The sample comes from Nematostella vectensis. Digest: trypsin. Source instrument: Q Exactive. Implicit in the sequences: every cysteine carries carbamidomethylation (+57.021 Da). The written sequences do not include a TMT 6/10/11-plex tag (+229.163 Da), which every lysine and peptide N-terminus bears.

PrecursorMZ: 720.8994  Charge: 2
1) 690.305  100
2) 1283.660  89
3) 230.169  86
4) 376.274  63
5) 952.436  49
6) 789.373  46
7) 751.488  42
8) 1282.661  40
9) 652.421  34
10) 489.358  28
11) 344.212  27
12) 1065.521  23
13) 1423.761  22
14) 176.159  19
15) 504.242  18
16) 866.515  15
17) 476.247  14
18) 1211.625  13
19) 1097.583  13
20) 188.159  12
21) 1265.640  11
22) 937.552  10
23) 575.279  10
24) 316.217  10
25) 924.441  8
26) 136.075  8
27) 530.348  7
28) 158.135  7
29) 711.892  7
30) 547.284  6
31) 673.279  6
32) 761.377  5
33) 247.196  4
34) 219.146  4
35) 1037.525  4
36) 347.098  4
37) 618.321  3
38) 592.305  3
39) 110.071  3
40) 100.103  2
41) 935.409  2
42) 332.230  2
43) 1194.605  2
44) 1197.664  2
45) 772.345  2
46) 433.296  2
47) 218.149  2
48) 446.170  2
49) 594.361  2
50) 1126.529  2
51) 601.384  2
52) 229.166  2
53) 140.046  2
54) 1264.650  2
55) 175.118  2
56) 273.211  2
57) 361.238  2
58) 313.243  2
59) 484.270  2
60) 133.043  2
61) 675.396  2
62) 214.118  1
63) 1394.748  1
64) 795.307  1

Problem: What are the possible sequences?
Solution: NCADVYIK
Certainty: 99%
Competing matches: none found

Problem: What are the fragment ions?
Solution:
- 376.27: y1 +K
- 489.36: y2 +I
- 652.42: y3 +Y
- 751.49: y4 +V
- 866.52: y5 +D
- 937.55: y6 +A
- 1097.58: y7 +C
- 344.21: b1 +N
- 504.24: b2 +C
- 575.28: b3 +A
- 690.31: b4 +D
- 789.37: b5 +V
- 952.44: b6 +Y
- 1065.52: b7 +I
- 673.28: b4-NH3
- 772.35: b5-NH3
- 935.41: b6-NH3
- 316.22: a1
- 476.25: a2
- 547.28: a3
- 761.38: a5
- 924.44: a6
- 1037.53: a7
- 711.89: prec-H2O²⁺
- 347.10: internal-CAD
- 446.17: internal-CADV
- 133.04: imm. C(cam)
- 136.08: imm. Y
- 230.17: tag ion